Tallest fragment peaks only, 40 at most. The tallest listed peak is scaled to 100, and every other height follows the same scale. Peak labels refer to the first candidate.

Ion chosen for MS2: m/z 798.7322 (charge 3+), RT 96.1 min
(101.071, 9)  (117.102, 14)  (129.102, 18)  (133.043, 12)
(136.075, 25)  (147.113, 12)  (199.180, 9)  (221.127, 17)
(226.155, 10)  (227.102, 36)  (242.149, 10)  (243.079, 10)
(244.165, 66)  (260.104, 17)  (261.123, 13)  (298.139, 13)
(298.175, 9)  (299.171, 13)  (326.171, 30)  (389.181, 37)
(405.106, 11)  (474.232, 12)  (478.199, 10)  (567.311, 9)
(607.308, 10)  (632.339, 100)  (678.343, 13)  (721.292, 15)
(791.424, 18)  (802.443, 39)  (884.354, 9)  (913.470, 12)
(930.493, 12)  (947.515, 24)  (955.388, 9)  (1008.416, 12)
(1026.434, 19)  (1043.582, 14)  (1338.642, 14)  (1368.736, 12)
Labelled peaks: 101.071 -> imm(Q); 129.102 -> y1-H2O; 133.043 -> imm(C(cam)); 136.075 -> imm(Y); 147.113 -> y1; 221.127 -> a2; 226.155 -> y2-H2O; 227.102 -> int PE; 242.149 -> int LQ; 244.165 -> y2; 261.123 -> int PY; 298.139 -> int APE; 299.171 -> int LQG; 326.171 -> int PEV; 389.181 -> int PYQ; 474.232 -> int PAYAA; 567.311 -> int PEVLQ; 632.339 -> y5; 721.292 -> b7; 802.443 -> y7; 884.354 -> b8; 913.470 -> y8-NH3; 930.493 -> y8; 955.388 -> b9; 1008.416 -> b10-H2O; 1026.434 -> b10; 1043.582 -> y9; 1368.736 -> y12
What it could be:
  TFC(+57.02)GSPAYAAPEVLQGIPYQPK, 0.90
Mods: carbamidomethylation on C3 | Calculated mass: 2393.1726 Da | Precursor error: +0.9 ppm | Matched intensity: 79% | From protein: Testis-specific serine/threonine-protein kinase 1 (TSSK1B, Q9BXA7) | Location: 174-195 | Organism: Homo sapiens | Observed mass: 2393.175 Da
Further peaks fit a co-eluting peptide: VC(+57.02)EDFGVIATFDPK, 2+, precursor 799.38. Ions: 260.104 -> b2; 607.308 -> y5; 678.343 -> y6; 791.424 -> y7; 947.515 -> y9; 1338.642 -> y12

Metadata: This one is from Homo sapiens. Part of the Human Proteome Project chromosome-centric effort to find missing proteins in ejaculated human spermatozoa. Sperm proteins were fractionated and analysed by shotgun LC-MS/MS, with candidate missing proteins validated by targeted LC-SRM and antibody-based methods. Conditions of this sample: material: ejaculated spermatozoa. Enzymatic digestion was performed using trypsin. Fragmentation mode: HCD.